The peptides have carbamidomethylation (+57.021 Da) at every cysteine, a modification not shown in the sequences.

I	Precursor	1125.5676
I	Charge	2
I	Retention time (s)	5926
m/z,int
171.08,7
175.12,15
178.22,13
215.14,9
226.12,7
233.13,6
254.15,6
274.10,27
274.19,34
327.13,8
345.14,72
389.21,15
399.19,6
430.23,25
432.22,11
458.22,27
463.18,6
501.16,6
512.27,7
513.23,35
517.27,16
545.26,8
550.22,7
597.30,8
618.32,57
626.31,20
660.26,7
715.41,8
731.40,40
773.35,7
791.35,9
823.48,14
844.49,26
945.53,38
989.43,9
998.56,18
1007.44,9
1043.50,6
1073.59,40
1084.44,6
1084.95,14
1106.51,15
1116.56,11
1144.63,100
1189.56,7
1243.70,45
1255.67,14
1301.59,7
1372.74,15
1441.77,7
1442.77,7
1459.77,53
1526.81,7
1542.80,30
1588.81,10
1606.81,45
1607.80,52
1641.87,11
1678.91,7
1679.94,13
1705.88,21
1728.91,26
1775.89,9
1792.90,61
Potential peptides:
- TGDAISVM[Oxidation]SEVAQTLLTQDVR - secure
Modifications: oxidation on M8
Molecular formula: C93H160N26O36S
Monoisotopic mass: 2249.1209 Da
Explained intensity: 80%
Bond coverage: 18 of 20
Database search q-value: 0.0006
Fragment annotation: 175.12 y1; 274.19 y2; 389.21 y3; 517.27 y4; 618.32 y5; 731.40 y6; 844.49 y7; 945.53 y8; 1073.59 y9; 1144.63 y10; 1243.70 y11; 1372.74 y12; 1459.77 y13; 1606.81 y14; 1705.88 y15; 1792.90 y16; 274.10 b3; 345.14 b4; 458.22 b5; 545.26 b6; 1007.44 b10; 1106.51 b11; 1441.77 y13-H2O; 1542.80 y14-CH4SO; 1588.81 y14-H2O; 1641.87 y15-CH4SO; 1728.91 y16-CH4SO; 1775.89 y16-NH3; 327.13 b4-H2O; 626.31 b7-H2O; 773.35 b8-H2O; 989.43 b10-H2O; 430.23 a5; 1116.56 prec-H2O²⁺; 215.14 TL internal; 463.18 VM[Oxidation]SE internal; 1442.77 y13-H2O iso1; 1607.80 y14 iso1

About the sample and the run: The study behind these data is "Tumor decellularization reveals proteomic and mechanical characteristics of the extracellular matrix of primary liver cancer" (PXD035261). Source organism: Homo sapiens. Decellularized ECM scaffolds homogenized, reduced (DTT), alkylated (CAA), deglycosylated (PNGase F), trypsin digested in SDC, C18 stage-tip desalted; nanoLC-MS/MS on ReproSil C18, 90 min gradient, Orbitrap Fusion Lumos, positive mode, DDA with HCD. Protein digestion was performed with trypsin. Instrument: Orbitrap Fusion Lumos; fragmentation: HCD.